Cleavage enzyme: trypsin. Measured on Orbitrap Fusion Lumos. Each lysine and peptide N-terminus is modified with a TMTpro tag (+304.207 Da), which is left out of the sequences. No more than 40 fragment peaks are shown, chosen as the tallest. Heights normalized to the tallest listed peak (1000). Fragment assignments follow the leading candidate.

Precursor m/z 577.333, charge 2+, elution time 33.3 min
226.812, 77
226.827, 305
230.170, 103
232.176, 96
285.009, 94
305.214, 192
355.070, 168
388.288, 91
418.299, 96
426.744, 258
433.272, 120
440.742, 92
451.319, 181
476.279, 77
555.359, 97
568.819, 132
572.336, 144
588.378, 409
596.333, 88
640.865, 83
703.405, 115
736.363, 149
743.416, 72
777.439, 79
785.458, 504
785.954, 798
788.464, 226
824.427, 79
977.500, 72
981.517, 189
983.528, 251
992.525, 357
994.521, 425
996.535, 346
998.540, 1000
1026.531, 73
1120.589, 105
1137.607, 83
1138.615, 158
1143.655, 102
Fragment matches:
mz,ion
736.363,y6
418.299,b1 +L
555.359,b2 +H
743.416,b4 +MG
440.742,b5 2+ +H
568.819,p-NH3 2+
305.214,cleaved tag
Top candidate: LHMGHVR
Reliability: 90%
Modified residues: only the fixed ones; Chemical formula: C44[13C]7H85N15[15N]2O11S; Theoretical neutral mass: 1152.6511 Da; Backbone bonds with an ion: 4 of 6; Neutral mass: 1152.651 Da